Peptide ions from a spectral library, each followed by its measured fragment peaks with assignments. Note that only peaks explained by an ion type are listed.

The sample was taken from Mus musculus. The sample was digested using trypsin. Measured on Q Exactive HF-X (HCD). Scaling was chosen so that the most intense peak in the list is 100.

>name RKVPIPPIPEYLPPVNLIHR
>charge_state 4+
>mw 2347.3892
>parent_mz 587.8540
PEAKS
(175.12, 20) <y1>
(183.15, 12) <PI-28 internal>
(195.11, 5) <PP internal>
(199.11, 12) <PE-28 internal>
(211.14, 7) <PI internal>
(227.10, 36) <PE internal>
(294.18, 12) <PPV internal>
(308.20, 14) <PIP internal>
(346.23, 21) <b6(2+)>
(390.17, 49) <PEY internal>
(394.76, 24) <b7(2+)>
(425.26, 17) <y3>
(451.30, 18) <b8(2+)>
(473.29, 67) <y8(2+)>
(503.25, 17) <IPEY internal>
(564.35, 15) <b10(2+)>
(566.41, 28) <a5>
(594.41, 37) <b5>
(600.30, 10) <PIPEY internal>
(645.88, 16) <b11(2+)>
(652.39, 28) <y5>
(697.35, 10) <PPIPEY internal>
(702.43, 11) <b12(2+)>
(724.41, 8) <y12(2+)>
(751.46, 9) <y6>
(848.51, 42) <y7>
(873.61, 21) <a8>
(901.59, 25) <b8>
(945.56, 100) <y8>
(1058.65, 4) <y9>
(1127.68, 2) <b10>
(1221.70, 7) <y10>
(1290.75, 2) <b11>
(1350.74, 2) <y11>
(1447.80, 3) <y12>
Chance of being right: 99%

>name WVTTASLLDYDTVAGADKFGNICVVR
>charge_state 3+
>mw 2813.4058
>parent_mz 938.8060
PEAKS
(258.16, 100) <a2>
(286.15, 33) <b2>
(342.20, 11) <LLD internal>
(387.20, 12) <b3>
(470.25, 8) <b4-18>
(760.42, 15) <y7>
(775.41, 13) <y15(2+)>
(832.93, 9) <y16(2+)>
(907.48, 22) <y8>
(971.97, 25) <y18(2+)>
(1028.51, 38) <y19(2+)>
(1035.58, 18) <y9>
(1128.58, 40) <y21(2+)>
(1265.14, 43) <y24(2+)>
(1278.66, 38) <y12>
(1349.70, 46) <y13>
(1448.77, 11) <y14>
(1549.81, 14) <y15>
(1664.85, 11) <b16>
(1827.91, 8) <y17>
(1942.95, 11) <y18>
Chance of being right: 99%

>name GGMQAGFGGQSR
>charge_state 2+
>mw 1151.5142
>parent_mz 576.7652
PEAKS
(84.05, 20) <immonium Q-17>
(87.06, 6) <a2>
(101.07, 34) <immonium Q>
(104.05, 95) <immonium M>
(120.08, 38) <immonium F>
(175.12, 31) <y1>
(246.09, 23) <b3>
(260.11, 21) <MQ internal>
(317.13, 18) <GMQ internal>
(374.15, 7) <b4>
(445.21, 13) <y9-18(2+)>
(447.23, 10) <y4>
(504.25, 49) <y5>
(651.32, 21) <y6>
(691.32, 6) <y7-17>
(708.34, 100) <y7>
(779.38, 75) <y8>
(890.41, 12) <y9-17>
(907.44, 14) <y9>
Chance of being right: 99%

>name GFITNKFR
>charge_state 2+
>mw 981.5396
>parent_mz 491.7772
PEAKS
(84.08, 100) <immonium K-17>
(86.10, 75) <immonium L/I>
(177.10, 21) <a2>
(205.10, 9) <b2>
(318.18, 2) <b3>
(322.19, 3) <y2>
(333.19, 3) <y5(2+)>
(389.73, 4) <y6(2+)>
(564.33, 7) <y4>
(665.37, 21) <y5>
(778.45, 10) <y6>
Chance of being right: 95%